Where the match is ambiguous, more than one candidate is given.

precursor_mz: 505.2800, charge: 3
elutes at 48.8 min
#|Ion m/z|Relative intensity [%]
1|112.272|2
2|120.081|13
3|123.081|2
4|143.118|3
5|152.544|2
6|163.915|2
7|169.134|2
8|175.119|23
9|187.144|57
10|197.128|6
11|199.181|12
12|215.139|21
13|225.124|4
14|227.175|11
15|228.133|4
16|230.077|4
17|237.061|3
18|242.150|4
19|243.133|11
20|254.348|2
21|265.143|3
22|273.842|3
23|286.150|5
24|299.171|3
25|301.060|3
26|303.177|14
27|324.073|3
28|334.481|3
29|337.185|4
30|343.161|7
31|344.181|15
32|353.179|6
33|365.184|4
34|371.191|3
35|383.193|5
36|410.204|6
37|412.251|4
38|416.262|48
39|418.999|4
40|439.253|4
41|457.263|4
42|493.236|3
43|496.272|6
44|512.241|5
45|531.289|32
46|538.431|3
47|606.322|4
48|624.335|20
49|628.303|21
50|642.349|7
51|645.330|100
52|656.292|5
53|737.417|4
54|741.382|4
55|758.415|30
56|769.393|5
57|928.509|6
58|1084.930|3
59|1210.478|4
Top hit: TLELQGLINDLQR as its M+1 isotope
Probability correct: 0.90
PTMs: none
Ion assignments: 175.12 is y1+, 187.14 is a2+, 197.13 is b2-H2O+, 199.18 is int(LI-CO), 215.14 is b2+, 225.12 is int(LE-H2O), 227.18 is int(LI), 228.13 is int(IN), 230.08 is int(ND), 242.15 is int(LQ), 243.13 is int(LE), 286.15 is y2-NH3+, 299.17 is int(LQG), 303.18 is y2+, 343.16 is int(IND), 344.18 is b3+, 353.18 is int(ELQ-H2O), 371.19 is int(ELQ), 416.26 is y3+, 439.25 is b4-H2O+, 457.26 is b4+, 531.29 is y4+, 624.34 is b6-H2O+, 628.30 is y5-NH3+, 642.35 is b6+, 645.33 is y5+, 737.42 is b7-H2O+, 741.38 is y6-NH3+, 758.42 is y6+, 928.51 is y8+

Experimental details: Taxonomy: Homo sapiens. Digestion of the proteins employed trypsin. Note that fragmentation was by HCD.